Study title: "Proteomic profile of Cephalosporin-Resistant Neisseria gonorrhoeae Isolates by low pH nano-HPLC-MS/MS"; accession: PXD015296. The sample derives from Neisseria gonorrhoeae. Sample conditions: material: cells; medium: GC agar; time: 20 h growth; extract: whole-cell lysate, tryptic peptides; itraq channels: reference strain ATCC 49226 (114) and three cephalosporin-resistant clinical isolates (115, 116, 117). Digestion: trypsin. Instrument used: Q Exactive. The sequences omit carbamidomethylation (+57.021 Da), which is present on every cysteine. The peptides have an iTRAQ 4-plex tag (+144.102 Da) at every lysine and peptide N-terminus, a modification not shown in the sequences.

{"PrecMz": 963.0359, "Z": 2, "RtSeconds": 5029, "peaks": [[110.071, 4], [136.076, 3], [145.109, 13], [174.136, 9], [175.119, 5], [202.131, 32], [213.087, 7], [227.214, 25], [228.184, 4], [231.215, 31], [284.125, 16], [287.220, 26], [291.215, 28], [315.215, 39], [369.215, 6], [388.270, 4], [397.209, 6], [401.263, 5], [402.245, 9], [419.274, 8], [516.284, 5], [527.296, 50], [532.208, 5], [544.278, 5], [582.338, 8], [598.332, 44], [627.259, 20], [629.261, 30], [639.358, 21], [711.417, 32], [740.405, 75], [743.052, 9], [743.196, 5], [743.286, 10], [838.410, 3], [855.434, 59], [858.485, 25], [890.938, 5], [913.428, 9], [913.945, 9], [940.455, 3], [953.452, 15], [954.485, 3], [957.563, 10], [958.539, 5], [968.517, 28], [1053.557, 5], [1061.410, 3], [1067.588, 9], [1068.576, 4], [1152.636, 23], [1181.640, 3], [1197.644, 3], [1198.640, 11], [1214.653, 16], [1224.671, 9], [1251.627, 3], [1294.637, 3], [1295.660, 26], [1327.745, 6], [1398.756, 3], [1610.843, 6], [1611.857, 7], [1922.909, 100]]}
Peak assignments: 291.22 -> y1 | 419.27 -> y2 | 582.34 -> y3 | 639.36 -> y4 | 740.41 -> y5 | 855.43 -> y6 | 968.52 -> y7 | 1067.59 -> y8 | 1214.65 -> y9 | 1327.75 -> y10 | 1610.84 -> y13 | 202.13 -> b1 | 315.22 -> b2 | 527.30 -> b4 | 598.33 -> b5 | 711.42 -> b6 | 858.49 -> b7 | 401.26 -> y2-H2O | 402.25 -> y2-NH3 | 838.41 -> y6-NH3 | 174.14 -> a1 | 287.22 -> a2 | 213.09 -> int(PD) | 284.13 -> int(PDA) | 397.21 -> int(LPDA) | 544.28 -> int(PDAIF) | 136.08 -> Imm-Y | 145.11 -> whole tag | 1611.86 -> y13 M+1
Putative peptide: GLPDAIFVIDTGYQK
Confidence: 0.99
Next best: n/a
Mods: only the fixed ones; Chemical formula: C84[13C]6H141N19[15N]2O25; Calculated mass: 1924.0549 Da; Precursor error: +1.2 ppm; Intensity explained: 59%; Cleavages seen: 13 of 14; Source protein: Small ribosomal subunit protein uS2 (rpsB, Q5F5F3); Species: Neisseria gonorrhoeae; Neutral mass: 1924.057 Da; Order not fixed by the main ion series: P3-D4